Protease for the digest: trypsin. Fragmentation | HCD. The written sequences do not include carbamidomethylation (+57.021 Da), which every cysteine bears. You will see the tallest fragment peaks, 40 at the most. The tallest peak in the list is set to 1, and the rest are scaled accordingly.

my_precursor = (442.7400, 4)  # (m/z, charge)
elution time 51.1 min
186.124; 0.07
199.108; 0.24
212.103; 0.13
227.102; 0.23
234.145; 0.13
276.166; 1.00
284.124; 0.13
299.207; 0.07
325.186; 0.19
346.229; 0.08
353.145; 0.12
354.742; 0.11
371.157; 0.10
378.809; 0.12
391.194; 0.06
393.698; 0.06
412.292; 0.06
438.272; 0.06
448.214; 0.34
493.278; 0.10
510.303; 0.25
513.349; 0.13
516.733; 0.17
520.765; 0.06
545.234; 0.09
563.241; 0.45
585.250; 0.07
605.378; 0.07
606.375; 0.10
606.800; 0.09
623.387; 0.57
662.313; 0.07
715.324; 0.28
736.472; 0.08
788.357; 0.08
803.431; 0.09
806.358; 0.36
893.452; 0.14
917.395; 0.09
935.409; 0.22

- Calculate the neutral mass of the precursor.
  Using (m/z − 1.00728) × 4, the mass is 1766.931 Da.

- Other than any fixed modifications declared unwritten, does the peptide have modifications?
  Modifications to report: none.

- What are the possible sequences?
  GKIPNLLPEGSVDGDTR, high

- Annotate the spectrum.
  y2 +TR = 276.166, y3 +D = 391.194, y4 +G = 448.214, y5 +D = 563.241, y6 +V = 662.313, y8 +GS = 806.358, y9 +E = 935.409, y10^2+ +P = 516.733, b2 +GK = 186.124, b3 +I = 299.207, b5 +PN = 510.303, b6 +L = 623.387, b7 +L = 736.472, y5-18 = 545.234, y8-18 = 788.357, y9-18 = 917.395, b5-17 = 493.278, b6-18 = 605.378, internal-PE-28 = 199.108, internal-PN = 212.103, internal-PE = 227.102, internal-PEG = 284.124, internal-IPN = 325.186, internal-PEGS = 371.157, internal-IPNL = 438.272, internal-PEGSVD = 585.250

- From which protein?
  Plasminogen activator inhibitor 2 (SERPINB2, P05120), residues 179 to 195.

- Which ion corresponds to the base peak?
  Ion y2 is the peak at m/z 276.166: the last 2 residues (TR), charge 1+.

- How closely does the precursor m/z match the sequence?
  Calculation gives m/z 442.7363, hence an error of +8.3 ppm.